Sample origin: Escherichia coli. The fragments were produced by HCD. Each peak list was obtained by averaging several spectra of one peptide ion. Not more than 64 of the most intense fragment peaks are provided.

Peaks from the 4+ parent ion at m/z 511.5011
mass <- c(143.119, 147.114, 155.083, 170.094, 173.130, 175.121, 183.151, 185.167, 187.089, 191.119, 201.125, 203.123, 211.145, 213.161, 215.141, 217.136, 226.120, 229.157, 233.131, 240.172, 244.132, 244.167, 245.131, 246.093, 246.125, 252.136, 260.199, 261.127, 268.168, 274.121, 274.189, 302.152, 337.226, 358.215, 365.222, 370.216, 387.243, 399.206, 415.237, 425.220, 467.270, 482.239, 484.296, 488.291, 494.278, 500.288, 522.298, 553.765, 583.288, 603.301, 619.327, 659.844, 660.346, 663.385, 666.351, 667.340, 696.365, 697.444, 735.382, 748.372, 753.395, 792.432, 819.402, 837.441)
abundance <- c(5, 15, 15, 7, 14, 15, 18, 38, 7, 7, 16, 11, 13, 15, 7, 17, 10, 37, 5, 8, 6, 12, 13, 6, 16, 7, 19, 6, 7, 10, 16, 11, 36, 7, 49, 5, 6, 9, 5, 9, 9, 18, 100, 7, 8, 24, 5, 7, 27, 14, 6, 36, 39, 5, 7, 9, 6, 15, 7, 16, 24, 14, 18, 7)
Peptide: MNMFLHNINYDKFDIK
Confidence in the match: high
Not ruled out: nothing close
PTMs: none
Molecular formula: C93H139N23O25S2
Calculated mass: 2041.9754 Da
Cleavages seen: 4 of 15
Order not shown by the fragments: M1-N2, M3-K12, F13-D14
Assigned peaks: 147.114 [y1+]; 246.093 [b2+]; 260.199 [y2+]; 522.298 [y4+]; 748.372 [y6-NH3+]